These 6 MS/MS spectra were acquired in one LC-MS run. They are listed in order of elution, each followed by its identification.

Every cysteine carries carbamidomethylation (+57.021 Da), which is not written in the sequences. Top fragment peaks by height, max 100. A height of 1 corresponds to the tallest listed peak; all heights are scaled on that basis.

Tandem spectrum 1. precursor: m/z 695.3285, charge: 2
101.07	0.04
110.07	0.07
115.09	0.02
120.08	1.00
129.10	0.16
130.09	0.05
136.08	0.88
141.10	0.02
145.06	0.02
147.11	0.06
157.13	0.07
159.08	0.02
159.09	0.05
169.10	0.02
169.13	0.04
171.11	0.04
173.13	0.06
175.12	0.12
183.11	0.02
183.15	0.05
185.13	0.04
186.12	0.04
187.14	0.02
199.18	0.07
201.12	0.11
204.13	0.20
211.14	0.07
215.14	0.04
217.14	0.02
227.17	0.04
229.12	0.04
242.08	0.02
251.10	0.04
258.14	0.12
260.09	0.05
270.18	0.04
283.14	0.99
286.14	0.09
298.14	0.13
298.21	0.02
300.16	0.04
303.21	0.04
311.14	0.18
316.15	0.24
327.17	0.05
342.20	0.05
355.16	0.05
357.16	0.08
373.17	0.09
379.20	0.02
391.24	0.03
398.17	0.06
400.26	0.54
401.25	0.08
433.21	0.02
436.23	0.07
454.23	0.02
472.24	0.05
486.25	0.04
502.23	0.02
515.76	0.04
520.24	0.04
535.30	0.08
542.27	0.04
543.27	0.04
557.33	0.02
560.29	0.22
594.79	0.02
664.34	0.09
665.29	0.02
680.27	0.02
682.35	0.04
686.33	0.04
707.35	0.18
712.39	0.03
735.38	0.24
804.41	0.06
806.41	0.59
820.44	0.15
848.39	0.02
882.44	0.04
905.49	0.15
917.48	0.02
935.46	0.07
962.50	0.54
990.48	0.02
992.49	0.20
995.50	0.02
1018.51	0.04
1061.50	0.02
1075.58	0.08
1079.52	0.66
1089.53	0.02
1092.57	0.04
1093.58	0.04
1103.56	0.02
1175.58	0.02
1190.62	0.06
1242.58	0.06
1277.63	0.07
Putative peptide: FYSGDLFCPVGK
Reliability: 0.99
Mods: only the fixed ones
Precursor mass error: -0.7 ppm
Precursor neutral mass: 1388.642 Da
Stretches of unproven order: none
Ion assignments: 120.08 -> F immonium, 129.10 -> y_1-H2O, 130.09 -> y_1-NH3, 136.08 -> Y immonium, 145.06 -> internal-SG, 147.11 -> y_1, 186.12 -> y_2-H2O, 201.12 -> internal-DL-CO, 204.13 -> y_2, 229.12 -> internal-DL, 242.08 -> internal-SGD-H2O, 251.10 -> internal-YS, 260.09 -> internal-SGD, 283.14 -> a_2, 286.14 -> internal-GDL, 303.21 -> y_3, 311.14 -> b_2, 357.16 -> internal-CPV, 373.17 -> internal-SGDL, 398.17 -> b_3, 400.26 -> y_4, 560.29 -> y_5, 665.29 -> b_6-H2O, 707.35 -> y_6, 820.44 -> y_7, 935.46 -> y_8, 992.49 -> y_9, 1061.50 -> y_10-H2O, 1079.52 -> y_10, 1242.58 -> y_11

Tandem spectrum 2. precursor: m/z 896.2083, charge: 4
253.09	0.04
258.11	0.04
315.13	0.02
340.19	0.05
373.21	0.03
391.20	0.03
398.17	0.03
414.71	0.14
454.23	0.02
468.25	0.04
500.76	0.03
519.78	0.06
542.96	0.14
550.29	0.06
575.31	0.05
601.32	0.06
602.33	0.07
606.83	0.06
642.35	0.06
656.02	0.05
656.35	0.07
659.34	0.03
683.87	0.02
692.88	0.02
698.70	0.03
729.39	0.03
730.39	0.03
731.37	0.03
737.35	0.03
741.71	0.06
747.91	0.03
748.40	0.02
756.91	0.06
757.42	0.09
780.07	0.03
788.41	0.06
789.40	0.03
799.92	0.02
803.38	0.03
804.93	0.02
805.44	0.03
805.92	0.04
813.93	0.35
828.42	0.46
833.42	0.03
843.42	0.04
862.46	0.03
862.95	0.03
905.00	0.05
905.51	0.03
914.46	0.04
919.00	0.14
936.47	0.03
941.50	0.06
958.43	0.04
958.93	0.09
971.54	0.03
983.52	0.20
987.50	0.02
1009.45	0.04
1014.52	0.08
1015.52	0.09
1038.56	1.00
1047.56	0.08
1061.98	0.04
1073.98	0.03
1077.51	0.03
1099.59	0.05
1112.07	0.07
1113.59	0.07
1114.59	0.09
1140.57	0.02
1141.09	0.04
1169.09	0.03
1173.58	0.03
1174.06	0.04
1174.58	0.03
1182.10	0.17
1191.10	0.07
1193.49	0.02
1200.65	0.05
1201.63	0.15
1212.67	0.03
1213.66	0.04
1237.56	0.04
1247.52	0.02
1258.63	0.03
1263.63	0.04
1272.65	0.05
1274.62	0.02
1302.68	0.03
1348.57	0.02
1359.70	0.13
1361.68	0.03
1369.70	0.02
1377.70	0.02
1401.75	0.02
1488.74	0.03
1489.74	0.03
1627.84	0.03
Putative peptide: HDLPRPFHVLATQNPLEQEGTYPLPEAQLDR
Reliability: 0.99
Mods: none
Precursor mass error: -0.6 ppm
Precursor neutral mass: 3580.804 Da
Stretches of unproven order: H1-D2, L3-H8, A27-R31
Ion assignments: 253.09 -> b_2, 258.11 -> internal-EQ, 315.13 -> internal-QEG, 340.19 -> internal-PLE, 414.71 -> y_7 2+, 454.23 -> internal-NPLE, 468.25 -> internal-PLEQ, 500.76 -> b_8 2+, 519.78 -> y_9 2+, 542.96 -> b_14 3+, 550.29 -> b_9 2+, 575.31 -> b_15 3+, 601.32 -> y_10 2+, 602.33 -> y_5, 606.83 -> b_10 2+, 642.35 -> b_11 2+, 656.02 -> b_17 3+, 656.35 -> b_17 3+ 13C, 683.87 -> b_12-H2O 2+, 692.88 -> b_12 2+, 698.70 -> b_18 3+, 731.37 -> y_6, 741.71 -> b_19 3+, 748.40 -> b_13-NH3 2+, 756.91 -> b_13 2+, 757.42 -> b_13 2+ 13C, 804.93 -> b_14-H2O 2+, 805.44 -> b_14-H2O 2+ 13C, 813.93 -> b_14 2+, 828.42 -> y_7, 862.46 -> b_15 2+, 919.00 -> b_16 2+, 941.50 -> y_8, 983.52 -> b_17 2+, 1038.56 -> y_9, 1047.56 -> b_18 2+, 1112.07 -> b_19 2+, 1140.57 -> b_20 2+, 1182.10 -> b_21-H2O 2+, 1191.10 -> b_21 2+, 1201.63 -> y_10, 1212.67 -> b_10, 1213.66 -> b_10 13C, 1263.63 -> b_22-H2O 2+, 1272.65 -> b_22 2+, 1302.68 -> y_11, 1359.70 -> y_12, 1377.70 -> b_24 2+, 1488.74 -> y_13, 1489.74 -> y_13 13C

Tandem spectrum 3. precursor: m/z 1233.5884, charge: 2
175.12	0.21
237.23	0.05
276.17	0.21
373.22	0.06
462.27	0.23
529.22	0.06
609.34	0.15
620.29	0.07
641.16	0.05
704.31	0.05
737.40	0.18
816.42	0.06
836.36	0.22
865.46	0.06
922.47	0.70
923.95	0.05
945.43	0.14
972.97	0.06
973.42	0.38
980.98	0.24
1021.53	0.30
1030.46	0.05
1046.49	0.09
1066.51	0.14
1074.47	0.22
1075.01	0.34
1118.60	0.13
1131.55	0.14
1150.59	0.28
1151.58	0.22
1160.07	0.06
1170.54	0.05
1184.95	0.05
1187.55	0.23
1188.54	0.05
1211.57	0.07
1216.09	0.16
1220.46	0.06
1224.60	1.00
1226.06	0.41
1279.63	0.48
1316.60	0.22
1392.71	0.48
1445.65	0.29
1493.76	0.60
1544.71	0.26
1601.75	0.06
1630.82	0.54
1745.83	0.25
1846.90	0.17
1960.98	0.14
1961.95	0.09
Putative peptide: FGIGMNTDHTLEEVGQQFSVTR
Reliability: 0.99
Mods: none
Precursor mass error: -0.9 ppm
Precursor neutral mass: 2465.162 Da
Stretches of unproven order: G4-M5
Ion assignments: 175.12 -> y_1, 276.17 -> y_2, 462.27 -> y_4, 609.34 -> y_5, 620.29 -> b_6, 704.31 -> b_7-NH3, 737.40 -> y_6, 836.36 -> b_8, 865.46 -> y_7, 922.47 -> y_8, 923.95 -> y_16 2+, 945.43 -> a_9, 973.42 -> b_9, 980.98 -> y_17 2+, 1021.53 -> y_9, 1046.49 -> b_19 2+, 1066.51 -> y_19-NH3 2+, 1074.47 -> b_10, 1075.01 -> y_19 2+, 1131.55 -> y_20 2+, 1150.59 -> y_10, 1160.07 -> y_21 2+, 1170.54 -> b_11-NH3, 1187.55 -> b_11, 1224.60 -> precursor-H2O 2+, 1279.63 -> y_11, 1316.60 -> b_12, 1392.71 -> y_12, 1445.65 -> b_13, 1493.76 -> y_13, 1544.71 -> b_14, 1601.75 -> b_15, 1630.82 -> y_14, 1745.83 -> y_15, 1846.90 -> y_16

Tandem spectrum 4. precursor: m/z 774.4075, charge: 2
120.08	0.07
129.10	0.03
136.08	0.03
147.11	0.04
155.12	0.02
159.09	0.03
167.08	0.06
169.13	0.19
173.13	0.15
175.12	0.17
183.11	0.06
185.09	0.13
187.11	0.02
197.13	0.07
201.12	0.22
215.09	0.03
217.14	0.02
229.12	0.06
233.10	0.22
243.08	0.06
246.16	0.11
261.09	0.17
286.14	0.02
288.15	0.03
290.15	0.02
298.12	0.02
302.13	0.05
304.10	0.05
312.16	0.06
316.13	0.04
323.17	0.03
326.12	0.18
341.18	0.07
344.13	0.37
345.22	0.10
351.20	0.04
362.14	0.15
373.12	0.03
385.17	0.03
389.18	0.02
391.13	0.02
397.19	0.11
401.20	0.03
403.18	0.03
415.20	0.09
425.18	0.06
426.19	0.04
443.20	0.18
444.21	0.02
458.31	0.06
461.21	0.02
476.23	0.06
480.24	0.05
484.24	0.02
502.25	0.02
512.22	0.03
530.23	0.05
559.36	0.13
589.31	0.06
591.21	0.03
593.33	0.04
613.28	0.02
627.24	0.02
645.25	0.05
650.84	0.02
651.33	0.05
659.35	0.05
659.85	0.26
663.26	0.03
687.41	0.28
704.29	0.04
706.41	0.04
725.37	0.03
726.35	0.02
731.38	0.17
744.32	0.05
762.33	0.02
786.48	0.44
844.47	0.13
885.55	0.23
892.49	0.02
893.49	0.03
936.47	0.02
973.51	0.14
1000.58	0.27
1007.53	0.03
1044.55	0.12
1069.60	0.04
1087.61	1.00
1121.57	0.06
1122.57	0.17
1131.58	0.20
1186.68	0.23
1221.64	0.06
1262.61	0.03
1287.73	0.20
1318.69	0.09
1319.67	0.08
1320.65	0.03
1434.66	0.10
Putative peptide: EMTVSDVVQTLVAR
Reliability: 0.99
Mods: none
Precursor mass error: -1.3 ppm
Precursor neutral mass: 1546.800 Da
Stretches of unproven order: E1-M2
Ion assignments: 173.13 -> internal-TV-CO, 175.12 -> y_1, 183.11 -> internal-TV-H2O, 187.11 -> internal-VS, 201.12 -> internal-TV, 233.10 -> a_2, 243.08 -> b_2-H2O, 246.16 -> y_2, 261.09 -> b_2, 288.15 -> internal-TVS, 302.13 -> internal-VSD, 344.13 -> b_3-H2O, 345.22 -> y_3, 362.14 -> b_3, 401.20 -> internal-VSDV, 403.18 -> internal-TVSD, 443.20 -> b_4-H2O, 458.31 -> y_4, 461.21 -> b_4, 530.23 -> b_5-H2O, 559.36 -> y_5, 645.25 -> b_6-H2O, 663.26 -> b_6, 687.41 -> y_6, 744.32 -> b_7-H2O, 762.33 -> b_7, 786.48 -> y_7, 885.55 -> y_8, 1000.58 -> y_9, 1069.60 -> y_10-H2O, 1087.61 -> y_10, 1186.68 -> y_11, 1287.73 -> y_12
Probable co-eluting peptide: EVPVDNWLIEGFK, 2+, precursor 773.40. Ions: 147.11 -> y_1, 229.12 -> b_2, 351.20 -> y_3, 480.24 -> y_4, 593.33 -> y_5, 706.41 -> y_6, 892.49 -> y_7, 1121.57 -> y_9

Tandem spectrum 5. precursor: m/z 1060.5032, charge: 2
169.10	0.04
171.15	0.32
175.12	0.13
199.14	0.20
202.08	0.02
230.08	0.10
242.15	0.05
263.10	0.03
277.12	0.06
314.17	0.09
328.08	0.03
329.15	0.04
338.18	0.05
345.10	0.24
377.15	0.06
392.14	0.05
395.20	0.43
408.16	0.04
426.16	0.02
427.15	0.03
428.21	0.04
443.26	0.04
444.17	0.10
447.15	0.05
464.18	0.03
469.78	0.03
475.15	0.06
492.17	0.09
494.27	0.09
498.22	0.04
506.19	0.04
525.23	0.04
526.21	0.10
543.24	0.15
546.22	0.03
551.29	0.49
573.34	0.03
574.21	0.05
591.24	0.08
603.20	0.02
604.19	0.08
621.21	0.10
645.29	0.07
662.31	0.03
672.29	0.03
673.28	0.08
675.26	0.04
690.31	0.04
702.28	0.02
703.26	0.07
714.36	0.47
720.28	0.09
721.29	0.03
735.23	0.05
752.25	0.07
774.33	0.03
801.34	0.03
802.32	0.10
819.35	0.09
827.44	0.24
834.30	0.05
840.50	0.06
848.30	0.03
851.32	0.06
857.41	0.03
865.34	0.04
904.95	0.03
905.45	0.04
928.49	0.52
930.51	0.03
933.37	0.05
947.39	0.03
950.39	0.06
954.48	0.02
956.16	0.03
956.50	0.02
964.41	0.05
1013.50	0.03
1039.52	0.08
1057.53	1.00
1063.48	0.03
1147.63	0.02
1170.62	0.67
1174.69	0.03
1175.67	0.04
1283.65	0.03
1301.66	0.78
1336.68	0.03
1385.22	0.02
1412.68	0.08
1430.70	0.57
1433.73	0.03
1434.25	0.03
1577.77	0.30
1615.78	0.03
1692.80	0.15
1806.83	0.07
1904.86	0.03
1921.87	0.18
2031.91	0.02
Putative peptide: VVDNDFEMIETLYGVGYR
Reliability: 0.99
Mods: none
Precursor mass error: -0.6 ppm
Precursor neutral mass: 2118.992 Da
Stretches of unproven order: none
Ion assignments: 171.15 -> a_2, 175.12 -> y_1, 199.14 -> b_2, 202.08 -> internal-DN-CO, 230.08 -> internal-DN, 263.10 -> internal-DF, 277.12 -> internal-FE, 314.17 -> b_3, 329.15 -> internal-VDN, 338.18 -> y_2, 345.10 -> internal-DND, 377.15 -> internal-NDF, 392.14 -> internal-DFE, 395.20 -> y_3, 408.16 -> internal-FEM, 428.21 -> b_4, 444.17 -> internal-VDND, 492.17 -> internal-DNDF, 494.27 -> y_4, 506.19 -> internal-NDFE, 525.23 -> b_5-H2O, 526.21 -> b_5-NH3, 543.24 -> b_5, 551.29 -> y_5, 662.31 -> a_6, 672.29 -> b_6-H2O, 673.28 -> b_6-NH3, 690.31 -> b_6, 714.36 -> y_6, 801.34 -> b_7-H2O, 802.32 -> b_7-NH3, 819.35 -> b_7, 827.44 -> y_7, 928.49 -> y_8, 933.37 -> b_8-NH3, 950.39 -> b_8, 1039.52 -> y_9-H2O, 1057.53 -> y_9, 1063.48 -> b_9, 1170.62 -> y_10, 1283.65 -> y_11-H2O, 1301.66 -> y_11, 1412.68 -> y_12-H2O, 1430.70 -> y_12, 1577.77 -> y_13, 1692.80 -> y_14, 1806.83 -> y_15, 1921.87 -> y_16

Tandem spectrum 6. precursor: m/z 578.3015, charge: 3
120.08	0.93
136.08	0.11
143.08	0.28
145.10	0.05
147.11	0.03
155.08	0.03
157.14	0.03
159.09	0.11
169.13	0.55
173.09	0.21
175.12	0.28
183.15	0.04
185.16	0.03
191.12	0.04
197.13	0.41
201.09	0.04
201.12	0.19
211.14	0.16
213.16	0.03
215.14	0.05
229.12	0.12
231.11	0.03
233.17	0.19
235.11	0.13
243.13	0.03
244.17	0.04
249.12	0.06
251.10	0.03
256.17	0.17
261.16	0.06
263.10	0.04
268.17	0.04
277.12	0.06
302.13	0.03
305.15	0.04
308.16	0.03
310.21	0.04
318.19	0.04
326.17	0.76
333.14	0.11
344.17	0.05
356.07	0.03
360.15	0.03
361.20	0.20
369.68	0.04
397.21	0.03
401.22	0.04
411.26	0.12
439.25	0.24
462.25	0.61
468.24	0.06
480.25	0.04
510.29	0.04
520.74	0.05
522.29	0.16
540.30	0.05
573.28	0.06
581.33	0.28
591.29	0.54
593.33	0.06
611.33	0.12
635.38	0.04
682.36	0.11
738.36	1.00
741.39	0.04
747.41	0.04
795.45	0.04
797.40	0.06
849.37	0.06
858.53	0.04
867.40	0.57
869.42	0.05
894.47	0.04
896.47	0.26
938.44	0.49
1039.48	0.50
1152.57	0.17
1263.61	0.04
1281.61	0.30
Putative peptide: AALPVEITAEFETWR
Reliability: 0.99
Mods: none
Precursor mass error: -0.3 ppm
Precursor neutral mass: 1731.883 Da
Stretches of unproven order: P4-V5
Ion assignments: 120.08 -> F immonium, 143.08 -> b_2, 145.10 -> internal-TA-CO, 155.08 -> internal-TA-H2O, 159.09 -> W immonium, 169.13 -> internal-PV-CO, 173.09 -> internal-TA, 175.12 -> y_1, 183.15 -> internal-LP-CO, 197.13 -> internal-PV, 201.09 -> internal-AE, 201.12 -> internal-VE-CO, 211.14 -> internal-LP, 215.14 -> internal-IT, 229.12 -> internal-VE, 243.13 -> internal-EI, 249.12 -> internal-EF-CO, 256.17 -> b_3, 277.12 -> internal-EF, 302.13 -> internal-TAE, 308.16 -> internal-PVE-H2O, 310.21 -> internal-LPV, 326.17 -> internal-PVE, 344.17 -> y_2-NH3, 361.20 -> y_2, 369.68 -> y_5 2+, 439.25 -> internal-LPVE, 462.25 -> y_3, 540.30 -> internal-PVEIT, 581.33 -> b_6, 591.29 -> y_4, 738.36 -> y_5, 867.40 -> y_6, 938.44 -> y_7, 1039.48 -> y_8, 1152.57 -> y_9, 1263.61 -> y_10-H2O, 1281.61 -> y_10

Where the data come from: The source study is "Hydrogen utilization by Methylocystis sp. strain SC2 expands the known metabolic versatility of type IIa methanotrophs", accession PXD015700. Source organism: Methylocystis hydrogenophila. Protein cleavage by trypsin. The mass spectrometer used for acquisition was Q Exactive.